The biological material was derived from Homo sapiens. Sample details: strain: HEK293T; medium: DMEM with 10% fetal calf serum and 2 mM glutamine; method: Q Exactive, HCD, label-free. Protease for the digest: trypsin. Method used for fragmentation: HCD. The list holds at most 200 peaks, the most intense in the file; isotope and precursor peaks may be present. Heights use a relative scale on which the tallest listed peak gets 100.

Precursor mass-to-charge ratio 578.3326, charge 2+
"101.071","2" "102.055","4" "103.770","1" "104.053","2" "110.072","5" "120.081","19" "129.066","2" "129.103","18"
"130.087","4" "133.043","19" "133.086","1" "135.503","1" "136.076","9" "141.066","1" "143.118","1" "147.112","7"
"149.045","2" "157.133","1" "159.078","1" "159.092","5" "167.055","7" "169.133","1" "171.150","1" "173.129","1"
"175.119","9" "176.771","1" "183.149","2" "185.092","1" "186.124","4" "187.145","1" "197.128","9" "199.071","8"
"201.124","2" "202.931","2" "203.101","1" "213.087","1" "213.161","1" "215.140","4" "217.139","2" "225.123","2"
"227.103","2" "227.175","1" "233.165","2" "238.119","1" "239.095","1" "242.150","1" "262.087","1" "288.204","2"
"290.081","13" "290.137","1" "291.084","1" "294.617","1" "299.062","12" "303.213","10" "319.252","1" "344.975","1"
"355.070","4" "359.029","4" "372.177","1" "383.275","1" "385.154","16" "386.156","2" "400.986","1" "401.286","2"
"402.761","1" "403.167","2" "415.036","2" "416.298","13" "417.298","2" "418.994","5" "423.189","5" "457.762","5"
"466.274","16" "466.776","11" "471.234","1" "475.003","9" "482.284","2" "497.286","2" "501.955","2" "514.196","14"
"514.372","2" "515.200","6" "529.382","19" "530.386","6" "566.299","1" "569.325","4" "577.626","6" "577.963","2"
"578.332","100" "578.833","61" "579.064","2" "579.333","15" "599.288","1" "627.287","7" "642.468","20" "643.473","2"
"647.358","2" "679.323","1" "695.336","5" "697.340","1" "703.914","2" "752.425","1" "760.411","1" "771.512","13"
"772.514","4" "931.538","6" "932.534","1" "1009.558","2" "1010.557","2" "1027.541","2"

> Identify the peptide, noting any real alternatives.
[-17.0265]-QIC[+57.0215]ELLLRK
Confidence: 99%
Close rivals: n/a

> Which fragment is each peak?
101.071 Imm-Q, 102.055 Imm-E, 129.103 y1-18, 130.087 y1-17, 133.043 Imm-C(cam), 147.112 y1, 197.128 a2, 225.123 b2, 303.213 y2, 383.275 internal-LLR, 385.154 b3, 386.156 b3+i, 403.167 internal-IC[+57.0215]E, 416.298 y3, 417.298 y3+i, 457.762 y7-17^2, 466.274 y7^2, 466.776 y7^2+i, 514.196 b4, 515.200 b4+i, 529.382 y4, 530.386 y4+i, 569.325 parent-18^2, 578.332 parent^2, 578.833 parent^2+i, 579.333 parent^2+2i, 599.288 a5, 627.287 b5, 642.468 y5, 643.473 y5+i, 771.512 y6, 772.514 y6+i, 931.538 y7, 932.534 y7+i, 1009.558 b8

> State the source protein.
Poly [ADP-ribose] polymerase tankyrase-2 (TNKS2, Q9H2K2), residues 381 to 389.